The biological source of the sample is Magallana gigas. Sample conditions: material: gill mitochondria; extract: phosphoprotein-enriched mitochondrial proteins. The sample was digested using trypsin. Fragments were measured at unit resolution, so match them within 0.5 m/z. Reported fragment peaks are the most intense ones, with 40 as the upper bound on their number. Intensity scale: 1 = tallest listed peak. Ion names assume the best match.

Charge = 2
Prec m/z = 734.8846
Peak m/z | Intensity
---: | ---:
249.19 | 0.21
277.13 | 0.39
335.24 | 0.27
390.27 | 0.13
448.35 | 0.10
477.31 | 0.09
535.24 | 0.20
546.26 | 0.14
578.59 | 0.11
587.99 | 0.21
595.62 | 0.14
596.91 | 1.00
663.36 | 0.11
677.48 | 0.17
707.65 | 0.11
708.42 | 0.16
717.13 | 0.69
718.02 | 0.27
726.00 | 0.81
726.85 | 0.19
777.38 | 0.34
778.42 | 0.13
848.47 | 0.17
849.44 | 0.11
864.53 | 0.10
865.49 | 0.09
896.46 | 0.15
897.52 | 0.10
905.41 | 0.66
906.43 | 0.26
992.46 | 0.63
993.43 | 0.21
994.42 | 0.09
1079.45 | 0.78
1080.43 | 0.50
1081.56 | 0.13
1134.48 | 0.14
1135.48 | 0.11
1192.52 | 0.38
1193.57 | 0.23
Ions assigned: a2+ = 249.19, b2+ = 277.13, y3+ = 335.24, b3+ = 390.27, y4+ = 448.35, b4+ = 477.31, y5+ = 535.24, b5-H2O+ = 546.26, y12++ = 596.91, y6+ = 663.36, p-H2O++ = 726.00, y7+ = 777.38, y7+ iso1 = 778.42, y8+ = 848.47, y8+ iso1 = 849.44, y9+ = 905.41, y9+ iso1 = 906.43, y10+ = 992.46, y10+ iso1 = 993.43, y11+ = 1079.45, y11+ iso1 = 1080.43, b11+ = 1134.48, b11+ iso1 = 1135.48, y12+ = 1192.52, y12+ iso1 = 1193.57
Proposed peptide: YLLSSGANQSLSTK (99%)
PTMs: none; Formula: C63H105N17O23; Intensity explained: 75%; Backbone bonds with an ion: 10 of 13; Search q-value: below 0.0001; Protein: Ankyrin-2 (CGI_10019530, K1Q086); Protein's organism: Magallana gigas